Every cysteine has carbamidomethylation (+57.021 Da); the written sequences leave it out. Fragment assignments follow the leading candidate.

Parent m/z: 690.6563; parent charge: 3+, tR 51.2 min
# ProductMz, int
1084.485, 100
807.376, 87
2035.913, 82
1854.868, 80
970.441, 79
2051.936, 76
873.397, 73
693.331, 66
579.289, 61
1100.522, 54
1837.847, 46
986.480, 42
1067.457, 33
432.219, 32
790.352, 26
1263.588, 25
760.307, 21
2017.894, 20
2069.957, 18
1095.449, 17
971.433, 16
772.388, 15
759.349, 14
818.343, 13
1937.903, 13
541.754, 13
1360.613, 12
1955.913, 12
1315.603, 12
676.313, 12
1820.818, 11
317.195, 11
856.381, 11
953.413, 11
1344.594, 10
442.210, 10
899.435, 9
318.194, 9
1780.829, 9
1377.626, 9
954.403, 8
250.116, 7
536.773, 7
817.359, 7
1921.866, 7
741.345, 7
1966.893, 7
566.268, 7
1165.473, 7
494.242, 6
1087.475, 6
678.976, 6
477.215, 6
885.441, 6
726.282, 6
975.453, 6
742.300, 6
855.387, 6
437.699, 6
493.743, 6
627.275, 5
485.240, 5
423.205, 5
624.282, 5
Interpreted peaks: 317.195 [y_3]; 432.219 [y_4]; 579.289 [y_5]; 693.331 [y_6]; 807.376 [y_7]; 970.441 [y_8]; 1084.485 [y_9]; 899.435 [y_15 2+]; 1854.868 [y_16]; 1955.913 [y_17]; 760.307 [b_7]; 873.397 [b_8]; 986.480 [b_9]; 493.743 [b_9 2+]; 1100.522 [b_10]; 1263.588 [b_11]; 1377.626 [b_12]; 676.313 [y_6-NH3]; 790.352 [y_7-NH3]; 953.413 [y_8-NH3]; 477.215 [y_8-NH3 2+]; 1067.457 [y_9-NH3]; 1780.829 [y_15-NH3]; 1837.847 [y_16-NH3]; 1937.903 [y_17-H2O]; 627.275 [b_6-H2O]; 742.300 [b_7-H2O]; 855.387 [b_8-H2O]; 541.754 [b_10-H2O 2+]; 1360.613 [b_12-NH3]; 2069.957 [precursor]; 494.242 [b_9 2+ M+1]
Call: NTGEDKDLINYNNFDAAR [confident, 99%]
Chemical formula: C87H132N26O33 | Share of listed intensity explained: 70% | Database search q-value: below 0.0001 | From protein: Outer membrane receptor for ferrienterochelin and colicins (SAMN05444388_102341, A0A1M5J1B1) | Protein's organism: Flavobacterium johnsoniae | Precursor neutral mass: 2068.947 Da

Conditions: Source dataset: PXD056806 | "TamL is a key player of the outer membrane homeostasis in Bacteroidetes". Sample source (organism): Flavobacterium johnsoniae. Experimental condition: medium: CYE medium. Digestion of the proteins employed trypsin. Instrument: timsTOF Pro.